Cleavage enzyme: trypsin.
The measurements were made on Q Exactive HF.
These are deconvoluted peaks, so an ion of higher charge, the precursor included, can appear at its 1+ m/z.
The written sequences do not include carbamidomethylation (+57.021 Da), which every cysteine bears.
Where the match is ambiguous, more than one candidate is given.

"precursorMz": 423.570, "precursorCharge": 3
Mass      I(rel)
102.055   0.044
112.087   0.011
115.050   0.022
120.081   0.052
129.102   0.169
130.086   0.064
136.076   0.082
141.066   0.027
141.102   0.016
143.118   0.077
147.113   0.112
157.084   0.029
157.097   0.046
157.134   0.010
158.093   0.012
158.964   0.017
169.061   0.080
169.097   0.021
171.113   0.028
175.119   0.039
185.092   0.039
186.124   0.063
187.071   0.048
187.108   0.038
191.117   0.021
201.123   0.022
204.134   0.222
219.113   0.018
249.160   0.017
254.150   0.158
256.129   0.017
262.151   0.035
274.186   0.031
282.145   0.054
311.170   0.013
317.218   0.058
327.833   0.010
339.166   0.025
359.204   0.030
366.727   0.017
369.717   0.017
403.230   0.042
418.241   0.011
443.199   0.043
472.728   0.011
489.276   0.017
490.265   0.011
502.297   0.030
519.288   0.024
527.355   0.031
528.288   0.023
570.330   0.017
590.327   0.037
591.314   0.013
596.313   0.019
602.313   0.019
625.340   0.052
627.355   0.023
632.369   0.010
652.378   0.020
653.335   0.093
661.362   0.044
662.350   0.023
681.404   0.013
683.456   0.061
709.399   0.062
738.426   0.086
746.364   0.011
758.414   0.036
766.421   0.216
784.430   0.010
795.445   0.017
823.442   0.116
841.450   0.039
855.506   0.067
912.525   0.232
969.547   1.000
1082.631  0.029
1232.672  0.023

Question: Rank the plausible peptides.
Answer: EGIGGGDRPLLGK 0.99

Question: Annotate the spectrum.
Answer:
m/z 102.06: a1+
m/z 112.09: immonium R-NH3
m/z 115.05: GG internal
m/z 129.10: y1-H2O+
m/z 130.09: y1-NH3+
m/z 143.12: GI-CO internal
m/z 147.11: y1+
m/z 169.06: b2-H2O+
m/z 171.11: GI internal
m/z 186.12: y2-H2O+
m/z 187.07: b2+
m/z 187.11: y2-NH3+
m/z 204.13: y2+
m/z 282.15: b3-H2O+
m/z 317.22: y3+
m/z 339.17: b4-H2O+
m/z 527.36: y5+
m/z 570.33: y12++
m/z 683.46: y6+
m/z 855.51: y8+
m/z 912.53: y9+
m/z 969.55: y10+
m/z 1082.63: y11+

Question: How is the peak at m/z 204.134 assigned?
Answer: Assignment for m/z 204.134: y2+, i.e. the last 2 residues (GK), charge 1+.

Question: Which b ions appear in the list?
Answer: b2.

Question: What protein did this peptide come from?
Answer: Exosortase/archaeosortase family protein (NCAV_0569, A0A2K5AQ47), residues 652 to 664.

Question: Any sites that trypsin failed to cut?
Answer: None were missed.